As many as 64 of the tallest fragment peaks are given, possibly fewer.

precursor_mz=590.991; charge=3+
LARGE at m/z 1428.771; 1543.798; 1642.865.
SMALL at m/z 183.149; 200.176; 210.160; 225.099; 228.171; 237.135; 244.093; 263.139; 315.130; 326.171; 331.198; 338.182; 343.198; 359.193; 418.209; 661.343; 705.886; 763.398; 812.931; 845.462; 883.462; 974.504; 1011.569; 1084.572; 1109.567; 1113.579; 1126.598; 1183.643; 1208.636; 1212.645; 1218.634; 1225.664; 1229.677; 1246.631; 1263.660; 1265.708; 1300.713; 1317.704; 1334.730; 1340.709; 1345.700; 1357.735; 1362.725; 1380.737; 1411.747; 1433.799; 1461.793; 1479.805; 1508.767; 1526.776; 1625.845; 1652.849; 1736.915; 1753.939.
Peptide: KVDAGAVREAISRHVY
Confidence in the match: 99%
Also possible: n/a
Mods: none
Bond coverage: 10 of 15
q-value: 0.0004
Species: Caenorhabditis elegans
Cleavage: one end was not made by the enzyme
Residues the ladder does not order: V7-R8, A10-I11, S12-R13, H14-Y16
Fragment ions:
  200.176 a2+
  210.160 b2-H2O+
  228.171 b2+
  237.135 internal HV
  244.093 internal DAG
  263.139 b6-NH3++
  315.130 internal DAGA
  326.171 b3-NH3+
  343.198 b3+
  418.209 y3+
  661.343 y5+
  705.886 y13-H2O++
  763.398 y14-H2O++
  812.931 y15-H2O++
  845.462 y7+
  974.504 y8+
  1113.579 y9-NH3+
  1212.645 y10-NH3+
  1229.677 y10+
  1300.713 y11+
  1340.709 y12-NH3+
  1357.735 y12+
  1411.747 y13-NH3+
  1428.771 y13+
  1526.776 y14-NH3+
  1543.798 y14+
  1625.845 y15-NH3+
  1642.865 y15+

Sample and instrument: organism=Caenorhabditis elegans. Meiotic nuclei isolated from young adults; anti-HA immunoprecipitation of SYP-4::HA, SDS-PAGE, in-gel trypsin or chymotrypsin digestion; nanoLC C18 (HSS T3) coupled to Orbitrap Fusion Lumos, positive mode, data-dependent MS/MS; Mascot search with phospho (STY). Experimental condition: strain: syp-4::ha(ie29); gfp::cosa-1(meIs8); genotype: HA-tagged SYP-4, GFP-tagged COSA-1; material: meiotic nuclei from germline; time: young adult (48 hours after L1); medium: peptone-enriched nematode growth medium with E. coli OP50; treatment: bait: anti-HA antibody (SYP-4::HA); extract: anti-HA immunoprecipitation, in-gel digestion. The digestion used chymotrypsin.